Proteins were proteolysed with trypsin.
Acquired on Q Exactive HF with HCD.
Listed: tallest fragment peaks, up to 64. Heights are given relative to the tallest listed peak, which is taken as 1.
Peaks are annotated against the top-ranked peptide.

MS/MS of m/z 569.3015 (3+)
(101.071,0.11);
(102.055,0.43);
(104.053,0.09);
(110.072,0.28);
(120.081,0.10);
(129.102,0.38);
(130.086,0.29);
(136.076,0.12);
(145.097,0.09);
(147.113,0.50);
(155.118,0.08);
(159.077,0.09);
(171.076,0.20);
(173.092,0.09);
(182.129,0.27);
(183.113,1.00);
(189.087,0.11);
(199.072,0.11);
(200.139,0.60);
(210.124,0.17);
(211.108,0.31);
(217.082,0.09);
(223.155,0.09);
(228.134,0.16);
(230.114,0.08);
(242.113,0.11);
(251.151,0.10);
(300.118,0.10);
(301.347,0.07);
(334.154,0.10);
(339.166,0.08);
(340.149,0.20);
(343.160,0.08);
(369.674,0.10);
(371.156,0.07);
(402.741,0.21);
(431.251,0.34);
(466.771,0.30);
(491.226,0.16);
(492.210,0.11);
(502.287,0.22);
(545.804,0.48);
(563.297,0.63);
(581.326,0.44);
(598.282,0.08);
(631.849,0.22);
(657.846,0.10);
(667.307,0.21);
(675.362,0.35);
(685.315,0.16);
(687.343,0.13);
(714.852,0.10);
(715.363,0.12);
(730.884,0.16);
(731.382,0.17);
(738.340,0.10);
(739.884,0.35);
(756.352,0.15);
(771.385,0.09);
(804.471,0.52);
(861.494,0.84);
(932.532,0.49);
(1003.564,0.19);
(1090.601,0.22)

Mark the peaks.
y1: 147.113
y7: 804.471
y7²⁺: 402.741
y8: 861.494
y8²⁺: 431.251
y9: 932.532
y9²⁺: 466.771
y10: 1003.564
y10²⁺: 502.287
y11: 1090.601
y11²⁺: 545.804
y12²⁺: 581.326
y13²⁺: 631.849
y14²⁺: 675.362
y15²⁺: 739.884
b2: 228.134
y1-H2O: 129.102
y1-NH3: 130.086
y15-H2O²⁺: 730.884
b2-H2O: 210.124
b2-NH3: 211.108
b3-H2O: 339.166
b3-NH3: 340.149
b6-H2O: 598.282
b7-H2O: 685.315
b8-H2O: 756.352
b15-H2O²⁺: 714.852
b16-H2O²⁺: 771.385
a1: 101.071
a2: 200.139
precursor-H2O³⁺: 563.297
int. TA-CO: 145.097
int. AS: 159.077
int. ST-H2O: 171.076
int. TA: 173.092
int. ST: 189.087
int. ES-H2O: 199.072
int. ES: 217.082
int. ASA: 230.114
int. GPS: 242.113
immonium E: 102.055
immonium F: 120.081
y15-H2O²⁺ isotope: 731.382

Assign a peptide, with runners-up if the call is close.
QVESTASAAGPSRFGLK (confidence 0.99)